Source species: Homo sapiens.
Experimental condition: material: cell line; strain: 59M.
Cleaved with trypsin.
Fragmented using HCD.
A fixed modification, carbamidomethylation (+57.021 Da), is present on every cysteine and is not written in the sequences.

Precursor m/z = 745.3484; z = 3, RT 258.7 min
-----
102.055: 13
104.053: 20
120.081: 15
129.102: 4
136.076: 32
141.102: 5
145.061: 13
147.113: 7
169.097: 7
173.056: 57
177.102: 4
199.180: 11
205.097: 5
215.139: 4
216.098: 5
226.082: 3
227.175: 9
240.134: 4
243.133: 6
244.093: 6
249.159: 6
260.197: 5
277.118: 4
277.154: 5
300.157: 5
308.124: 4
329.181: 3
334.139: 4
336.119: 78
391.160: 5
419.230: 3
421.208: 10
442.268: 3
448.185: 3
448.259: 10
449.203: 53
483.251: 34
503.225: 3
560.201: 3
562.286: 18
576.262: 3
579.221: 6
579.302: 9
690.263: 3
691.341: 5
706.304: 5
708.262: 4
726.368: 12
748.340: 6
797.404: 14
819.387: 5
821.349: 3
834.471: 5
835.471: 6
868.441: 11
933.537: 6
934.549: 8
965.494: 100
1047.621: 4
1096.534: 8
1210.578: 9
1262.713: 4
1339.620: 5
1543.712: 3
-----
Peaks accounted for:
147.113: y(1) +K
260.197: y(2) +L
448.259: y(4) +GM
579.302: y(5) +M
726.368: y(6) +F
797.404: y(7) +A
868.441: y(8) +A
965.494: y(9) +P
483.251: y(9) 2+
1096.534: y(10) +M
1210.578: y(11) +N
1339.620: y(12) +E
1543.712: y(14) +GF
173.056: b(1) +(+43.01)-E
336.119: b(2) +Y
449.203: b(3) +I
562.286: b(4) +I
129.102: y(1)-H2O
145.061: a(1)
308.124: a(2)
421.208: a(3)
141.102: int. PA-CO
169.097: int. PA
177.102: int. GF-CO
199.180: int. II-CO
205.097: int. GF
215.139: int. IE-CO
216.098: int. EN-CO
226.082: int. EN-H2O
227.175: int. II
240.134: int. PAA
243.133: int. IE
244.093: int. EN
249.159: int. YI-CO
277.118: int. FE
277.154: int. YI
300.157: int. IEG
334.139: int. EGF
391.160: int. FEN
448.185: int. GFEN
102.055: imm E
104.053: imm M
120.081: imm F
136.076: imm Y
Suggested sequence: (+43.01)-EYIIEGFENMPAAFMGMLK (almost certain, 99%)
Molecular formula: C101H152N22O29S3
Calculated monoisotopic mass: 2233.0258 Da
Explained intensity: 88%
Cleavages seen: 16 of 18
Protein's organism: Homo sapiens
Precursor neutral mass: 2233.023 Da
Stretches of unproven order: G6-F7, G16-M17